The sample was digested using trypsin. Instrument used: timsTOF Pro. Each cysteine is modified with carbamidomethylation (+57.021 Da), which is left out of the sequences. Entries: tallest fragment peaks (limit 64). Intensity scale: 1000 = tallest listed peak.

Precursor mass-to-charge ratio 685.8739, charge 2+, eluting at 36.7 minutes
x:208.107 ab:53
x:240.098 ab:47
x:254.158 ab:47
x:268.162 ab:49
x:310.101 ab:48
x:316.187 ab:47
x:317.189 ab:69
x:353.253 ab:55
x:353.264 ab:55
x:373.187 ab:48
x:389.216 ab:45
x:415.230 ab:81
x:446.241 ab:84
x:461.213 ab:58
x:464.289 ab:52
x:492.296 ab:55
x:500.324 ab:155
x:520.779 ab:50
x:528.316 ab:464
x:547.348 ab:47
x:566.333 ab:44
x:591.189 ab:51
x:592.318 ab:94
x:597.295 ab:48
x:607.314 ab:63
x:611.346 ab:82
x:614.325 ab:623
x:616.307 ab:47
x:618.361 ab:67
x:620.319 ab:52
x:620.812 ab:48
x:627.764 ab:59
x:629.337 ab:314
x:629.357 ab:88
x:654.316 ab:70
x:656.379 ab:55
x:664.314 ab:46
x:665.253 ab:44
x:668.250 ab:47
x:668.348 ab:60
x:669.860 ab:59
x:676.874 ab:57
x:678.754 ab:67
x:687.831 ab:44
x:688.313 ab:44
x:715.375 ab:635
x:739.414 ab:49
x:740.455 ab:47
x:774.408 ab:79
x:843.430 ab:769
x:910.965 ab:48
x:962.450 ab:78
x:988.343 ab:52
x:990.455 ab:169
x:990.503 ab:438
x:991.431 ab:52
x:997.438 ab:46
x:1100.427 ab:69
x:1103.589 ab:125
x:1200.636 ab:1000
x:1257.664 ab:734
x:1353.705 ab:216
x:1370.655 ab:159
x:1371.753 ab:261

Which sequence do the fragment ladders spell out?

The precursor, m/z 685.8739 with charge state 2+, has neutral mass 1369.733 Da.

y ladder from the C-terminus, baseline water + proton = 19.018:
y? 317.189: +298.171 = a gap, not read here
y? 446.241: +129.052 = E
y? 614.325: +168.084 = possibly A + P (order not shown)
y? 715.375: +101.050 = T
y? 843.430: +128.055 = Q
y? 990.503: +147.073 = F
y? 1103.589: +113.086 = L/I
y? 1200.636: +97.047 = P
y? 1257.664: +57.028 = G
MH+ exceeds the last y ion by 113.08, corresponding to L/I

The b ions, taken from the N-terminus, build up from a proton (1.007):
b? 268.162: +267.155 = a gap, not read here
b? 528.316: +260.154 = possibly F + L/I (order not shown)
b? 656.379: +128.063 = Q

Result: LGPLFQT<168.084>E<298.171>, incomplete where a mass is shown. L stands for leucine or isoleucine, which have the same mass.

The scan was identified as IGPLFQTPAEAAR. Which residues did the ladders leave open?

168.084 Da is PA, whose residues add up to 168.090.
298.171 Da is AAR, whose residues add up to 298.175.
Peptide mass: 1369.735 Da (calculated).

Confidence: 99%
Labelled peaks:
- 268.162: b3
- 317.189: y3
- 389.216: internal LFQ
- 446.241: y4
- 500.324: a5
- 528.316: b5
- 592.318: y11-NH3^2
- 597.295: y6-NH3
- 614.325: y6
- 620.319: y12-H2O^2
- 620.812: y12-NH3^2
- 629.337: y12^2
- 656.379: b6
- 676.874: p-H2O^2
- 715.375: y7
- 739.414: b7-H2O
- 843.430: y8
- 990.503: y9
- 1103.589: y10
- 1200.636: y11
- 1257.664: y12